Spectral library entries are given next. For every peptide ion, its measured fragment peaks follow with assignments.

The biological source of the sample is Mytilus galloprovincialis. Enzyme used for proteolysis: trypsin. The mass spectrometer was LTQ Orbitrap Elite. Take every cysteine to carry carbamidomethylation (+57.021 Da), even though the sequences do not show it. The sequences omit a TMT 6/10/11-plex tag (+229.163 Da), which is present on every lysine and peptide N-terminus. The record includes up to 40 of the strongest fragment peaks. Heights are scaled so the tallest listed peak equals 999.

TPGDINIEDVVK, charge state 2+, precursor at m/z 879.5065
    mz: 188.16 relInt: 90
    mz: 230.17 relInt: 916 id: whole tag
    mz: 251.25 relInt: 999
    mz: 255.26 relInt: 769
    mz: 257.25 relInt: 616
    mz: 261.27 relInt: 994
    mz: 270.11 relInt: 111 id: internal PGD
    mz: 287.19 relInt: 111
    mz: 303.22 relInt: 389 id: a1
    mz: 331.22 relInt: 283 id: b1
    mz: 376.28 relInt: 378 id: y1
    mz: 475.34 relInt: 129 id: y2
    mz: 497.23 relInt: 105 id: internal PGDIN
    mz: 574.41 relInt: 207 id: y3
    mz: 600.32 relInt: 445 id: b4
    mz: 624.69 relInt: 93
    mz: 689.43 relInt: 107 id: y4
    mz: 818.48 relInt: 174 id: y5
    mz: 827.44 relInt: 185 id: b6
    mz: 854.38 relInt: 121
    mz: 1045.61 relInt: 300 id: y7
    mz: 1158.69 relInt: 169 id: y8
    mz: 1184.60 relInt: 173 id: b9
    mz: 1210.54 relInt: 89
    mz: 1216.17 relInt: 116
    mz: 1282.91 relInt: 89
    mz: 1284.66 relInt: 106
    mz: 1330.73 relInt: 132 id: y10
    mz: 1382.71 relInt: 89 id: b11
    mz: 1397.54 relInt: 132
    mz: 1427.78 relInt: 413 id: y11
    mz: 1453.63 relInt: 105
    mz: 1528.11 relInt: 98
    mz: 1534.34 relInt: 104
    mz: 1543.17 relInt: 122
    mz: 1575.47 relInt: 114
    mz: 1600.85 relInt: 309
    mz: 1602.88 relInt: 145
    mz: 1605.74 relInt: 106
    mz: 1768.13 relInt: 116
Chance of being right: 99%

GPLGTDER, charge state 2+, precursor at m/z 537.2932
    mz: 102.05 relInt: 87 id: imm(E)
    mz: 110.07 relInt: 45
    mz: 112.09 relInt: 64 id: imm(R-NH3)
    mz: 115.09 relInt: 44
    mz: 116.07 relInt: 68
    mz: 136.08 relInt: 62
    mz: 158.09 relInt: 102 id: y1-NH3
    mz: 175.12 relInt: 540 id: y1
    mz: 183.15 relInt: 44
    mz: 230.17 relInt: 436 id: whole tag
    mz: 251.25 relInt: 886
    mz: 253.24 relInt: 658
    mz: 253.25 relInt: 52
    mz: 257.26 relInt: 627
    mz: 259.20 relInt: 67 id: a1
    mz: 261.27 relInt: 903
    mz: 269.12 relInt: 58
    mz: 286.15 relInt: 48 id: y2-H2O
    mz: 287.14 relInt: 114 id: y2-NH3
    mz: 287.19 relInt: 183 id: b1
    mz: 304.16 relInt: 999 id: y2
    mz: 376.27 relInt: 56
    mz: 446.24 relInt: 100
    mz: 469.33 relInt: 75 id: a3
    mz: 497.33 relInt: 90 id: b3
    mz: 554.35 relInt: 206 id: b4
    mz: 577.26 relInt: 96 id: y5
    mz: 627.40 relInt: 66 id: a5
    mz: 628.34 relInt: 81
    mz: 655.39 relInt: 93 id: b5
    mz: 698.44 relInt: 79
    mz: 729.36 relInt: 64
    mz: 770.42 relInt: 781 id: b6
    mz: 787.40 relInt: 196 id: y7
    mz: 844.42 relInt: 158
    mz: 898.42 relInt: 77
    mz: 901.44 relInt: 100
    mz: 915.45 relInt: 286
    mz: 916.45 relInt: 625
    mz: 919.46 relInt: 500
Chance of being right: 99%